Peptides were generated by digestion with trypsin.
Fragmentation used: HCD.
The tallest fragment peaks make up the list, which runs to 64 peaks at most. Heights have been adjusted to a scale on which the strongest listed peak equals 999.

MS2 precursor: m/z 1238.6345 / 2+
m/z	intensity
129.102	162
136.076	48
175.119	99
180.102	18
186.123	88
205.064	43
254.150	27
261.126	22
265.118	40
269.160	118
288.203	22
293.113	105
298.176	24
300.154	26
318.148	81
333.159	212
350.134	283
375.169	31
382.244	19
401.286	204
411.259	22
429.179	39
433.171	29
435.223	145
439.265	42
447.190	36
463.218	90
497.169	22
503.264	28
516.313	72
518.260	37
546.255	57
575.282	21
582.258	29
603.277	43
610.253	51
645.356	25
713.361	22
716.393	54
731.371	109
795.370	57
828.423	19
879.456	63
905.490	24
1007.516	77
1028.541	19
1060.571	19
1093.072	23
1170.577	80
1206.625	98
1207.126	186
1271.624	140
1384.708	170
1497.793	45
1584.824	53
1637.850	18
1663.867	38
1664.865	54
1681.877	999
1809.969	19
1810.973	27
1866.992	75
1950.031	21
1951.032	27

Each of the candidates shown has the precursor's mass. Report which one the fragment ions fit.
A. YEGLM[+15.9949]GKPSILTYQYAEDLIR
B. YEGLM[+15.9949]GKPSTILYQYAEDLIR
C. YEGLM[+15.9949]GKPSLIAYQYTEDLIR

A. Match counts for b and y ions: 22 for A, 20 for B and 19 for C.

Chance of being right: 99%
Fragment assignments: {"175.119": "y1", "288.203": "y2", "401.286": "y3", "516.313": "y4", "645.356": "y5", "716.393": "y6", "879.456": "y7", "1007.516": "y8", "1170.577": "y9", "1271.624": "y10", "1384.708": "y11", "1497.793": "y12", "1584.824": "y13", "1681.877": "y14", "1809.969": "y15", "905.490": "y15^2", "1866.992": "y16", "293.113": "b2", "350.134": "b3", "463.218": "b4", "610.253": "b5", "795.370": "b7", "1663.867": "y14-18", "1950.031": "y17-64", "546.255": "b5-64", "603.277": "b6-64", "731.371": "b7-64", "828.423": "b8-64", "1028.541": "b10-64", "265.118": "a2", "435.223": "a4", "582.258": "a5", "1206.625": "prec-64^2", "186.123": "internal GK", "205.064": "internal M[+15.9949]G", "261.126": "internal LM[+15.9949]", "298.176": "internal PSI", "300.154": "internal EGL", "318.148": "internal GLM[+15.9949]", "333.159": "internal M[+15.9949]GK", "375.169": "internal GLM[+15.9949]G", "411.259": "internal PSIL", "447.190": "internal EGLM[+15.9949]", "136.076": "Imm-Y", "1207.126": "prec-64^2 13C", "1664.865": "y14-18 13C", "1810.973": "y15 13C", "1951.032": "y17-64 13C"}